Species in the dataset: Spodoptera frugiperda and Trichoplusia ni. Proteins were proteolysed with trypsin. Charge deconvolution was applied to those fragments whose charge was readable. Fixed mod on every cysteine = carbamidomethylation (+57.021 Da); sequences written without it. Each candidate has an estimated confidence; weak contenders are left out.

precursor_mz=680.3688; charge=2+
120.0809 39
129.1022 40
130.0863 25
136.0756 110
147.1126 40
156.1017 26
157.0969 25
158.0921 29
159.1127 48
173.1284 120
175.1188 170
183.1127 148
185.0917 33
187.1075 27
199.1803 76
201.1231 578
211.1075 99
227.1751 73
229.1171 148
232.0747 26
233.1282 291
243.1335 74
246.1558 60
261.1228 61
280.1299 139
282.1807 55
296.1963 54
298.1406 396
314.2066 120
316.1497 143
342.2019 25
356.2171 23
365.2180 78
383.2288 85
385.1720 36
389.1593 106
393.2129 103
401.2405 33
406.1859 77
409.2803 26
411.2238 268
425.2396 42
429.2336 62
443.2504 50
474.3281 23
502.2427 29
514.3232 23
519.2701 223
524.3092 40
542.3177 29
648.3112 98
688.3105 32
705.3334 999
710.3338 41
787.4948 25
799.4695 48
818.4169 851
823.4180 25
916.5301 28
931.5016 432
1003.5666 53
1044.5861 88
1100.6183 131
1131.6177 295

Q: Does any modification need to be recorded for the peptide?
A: Nope.

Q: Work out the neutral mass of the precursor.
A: 1358.723 Da, i.e. (m/z − 1.00728) × 2.

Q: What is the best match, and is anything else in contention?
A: EVSLLLGEICAR [0.99]

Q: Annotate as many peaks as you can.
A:
* 158.09 = y_1-NH3
* 159.11 = VS-CO internal
* 175.12 = y_1
* 187.11 = VS internal
* 199.18 = LL-CO internal
* 201.12 = a_2
* 211.11 = b_2-H2O
* 227.18 = LL internal
* 229.12 = b_2
* 232.07 = CA internal
* 243.13 = EI internal
* 246.16 = y_2
* 296.20 = SLL-H2O internal
* 298.14 = b_3-H2O
* 314.21 = SLL internal
* 316.15 = b_3
* 389.16 = y_3-NH3
* 401.24 = a_4
* 406.19 = y_3
* 411.22 = b_4-H2O
* 429.23 = b_4
* 502.24 = y_4-NH3
* 514.32 = a_5
* 519.27 = y_4
* 524.31 = b_5-H2O
* 542.32 = b_5
* 648.31 = y_5
* 688.31 = y_6-NH3
* 705.33 = y_6
* 818.42 = y_7
* 931.50 = y_8
* 1044.59 = y_9
* 1131.62 = y_10

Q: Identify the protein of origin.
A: tRNA (32-2'-O)-methyltransferase regulator THADA (LOC118267903, A0A9R0DP01, Spodoptera frugiperda), residues 940 to 951 (other genes whose proteins hold it: 1).

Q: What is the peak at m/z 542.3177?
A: It is b_5 at m/z 542.3177: the first 5 residues (EVSLL), charge 1+.

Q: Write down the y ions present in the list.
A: y1, y2, y3, y4, y5, y6, y7, y8, y9 and y10.

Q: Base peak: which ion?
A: For m/z 705.3334, the assignment is y_6: the last 6 residues (GEICAR), charge 1+.